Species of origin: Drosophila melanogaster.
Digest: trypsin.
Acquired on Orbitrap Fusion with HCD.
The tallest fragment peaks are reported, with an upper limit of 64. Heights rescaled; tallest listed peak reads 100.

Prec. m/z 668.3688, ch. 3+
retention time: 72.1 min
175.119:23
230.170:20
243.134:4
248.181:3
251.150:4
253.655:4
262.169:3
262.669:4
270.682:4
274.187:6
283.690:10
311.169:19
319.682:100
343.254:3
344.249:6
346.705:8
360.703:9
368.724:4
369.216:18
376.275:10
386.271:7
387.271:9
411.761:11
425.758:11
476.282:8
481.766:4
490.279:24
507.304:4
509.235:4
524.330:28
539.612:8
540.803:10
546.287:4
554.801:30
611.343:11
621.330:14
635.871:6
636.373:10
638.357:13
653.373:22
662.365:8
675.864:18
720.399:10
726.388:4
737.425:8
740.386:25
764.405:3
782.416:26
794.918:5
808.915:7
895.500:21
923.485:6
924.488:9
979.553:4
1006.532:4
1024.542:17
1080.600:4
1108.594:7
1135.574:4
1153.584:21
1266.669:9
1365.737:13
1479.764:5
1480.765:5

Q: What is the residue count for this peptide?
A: Number of residues: 14.

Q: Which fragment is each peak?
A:
175.119,y(1) +R
274.187,y(2) +V
387.271,y(3) +L
524.330,y(4) +H
262.669,y(4)++
653.373,y(5) +E
782.416,y(6) +E
895.500,y(7) +L
1024.542,y(8) +E
1153.584,y(9) +E
1266.669,y(10) +I
1365.737,y(11) +V
1480.765,y(12) +D
386.271,b(1) +[TMT6plex]-R
262.169,b(2)++ +H
638.357,b(3) +D
319.682,b(3)++
737.425,b(4) +V
369.216,b(4)++
425.758,b(5)++ +I
979.553,b(6) +E
490.279,b(6)++
1108.594,b(7) +E
554.801,b(7)++
611.343,b(8)++ +L
675.864,b(9)++ +E
1479.764,b(10) +E
740.386,b(10)++
808.915,b(11)++ +H
507.304,y(4)-NH3
764.405,y(6)-H2O
1006.532,y(8)-H2O
1135.574,y(9)-H2O
253.655,b(2)-NH3++
621.330,b(3)-NH3
311.169,b(3)-NH3++
720.399,b(4)-NH3
360.703,b(4)-NH3++
481.766,b(6)-NH3++
546.287,b(7)-NH3++
1080.600,a(7)
662.365,prec-H2O+++
243.134,int(IE)
251.150,int(HL)
509.235,int(LEEH)
230.170,tag ion

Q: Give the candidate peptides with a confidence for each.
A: {"[TMT6plex]-RHDVIEELEEHLVR": 0.99}

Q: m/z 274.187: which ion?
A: m/z 274.187 is y(2): the last 2 residues (VR), charge 1+.

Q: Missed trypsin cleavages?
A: The enzyme failed to cut after R1, giving a count of 1.

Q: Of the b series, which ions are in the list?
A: b1, b2, b3, b4, b5, b6, b7, b8, b9, b10 and b11.

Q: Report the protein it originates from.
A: Z band alternatively spliced PDZ-motif protein 67, isoform G (Zasp67, Q9VT49), residues 603 to 616.